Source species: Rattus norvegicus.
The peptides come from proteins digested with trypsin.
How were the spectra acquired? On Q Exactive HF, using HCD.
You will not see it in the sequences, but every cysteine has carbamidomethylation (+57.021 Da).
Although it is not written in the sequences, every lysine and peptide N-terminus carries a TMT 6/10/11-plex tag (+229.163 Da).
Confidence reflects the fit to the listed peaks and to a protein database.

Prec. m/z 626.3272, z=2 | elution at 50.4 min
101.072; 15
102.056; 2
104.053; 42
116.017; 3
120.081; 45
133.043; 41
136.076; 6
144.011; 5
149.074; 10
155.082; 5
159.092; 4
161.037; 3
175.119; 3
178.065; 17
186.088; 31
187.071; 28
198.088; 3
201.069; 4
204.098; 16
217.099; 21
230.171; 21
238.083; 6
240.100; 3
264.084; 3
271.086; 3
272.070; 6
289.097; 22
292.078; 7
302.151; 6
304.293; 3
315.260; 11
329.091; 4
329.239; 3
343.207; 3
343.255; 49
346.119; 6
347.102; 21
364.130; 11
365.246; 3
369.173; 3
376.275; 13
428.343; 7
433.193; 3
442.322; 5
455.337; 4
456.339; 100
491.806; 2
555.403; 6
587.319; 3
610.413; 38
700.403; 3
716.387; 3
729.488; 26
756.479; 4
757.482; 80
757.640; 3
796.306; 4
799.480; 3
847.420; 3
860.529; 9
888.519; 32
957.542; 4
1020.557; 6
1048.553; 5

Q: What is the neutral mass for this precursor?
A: A neutral mass of 1250.640 Da follows from (m/z − 1.00728) × 2.

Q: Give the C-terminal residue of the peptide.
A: It is glycine (G).

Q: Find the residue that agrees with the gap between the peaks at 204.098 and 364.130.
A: The difference is 160.032, which corresponds to cysteine (C) with carbamidomethylation, residue mass 160.031.

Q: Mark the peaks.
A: {"456.339": "b2", "757.482": "b5", "343.255": "b1", "120.081": "imm F", "104.053": "imm M", "133.043": "imm C(cam)", "610.413": "b4", "888.519": "b6", "186.088": "y2-H2O", "187.071": "y2-NH3", "729.488": "a5", "289.097": "internal CQ", "230.171": "intact tag", "347.102": "y3-NH3", "204.098": "y2", "101.072": "imm Q", "315.260": "a1", "364.130": "y3", "860.529": "a6", "292.078": "internal MC", "428.343": "a2", "302.151": "internal PGF", "1020.557": "a7", "346.119": "y3-H2O", "1048.553": "b7", "155.082": "internal PG", "796.306": "y7", "433.193": "internal PGFM", "264.084": "internal MC-CO"}

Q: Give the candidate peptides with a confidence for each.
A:
  IIPGFMCQG [almost certain]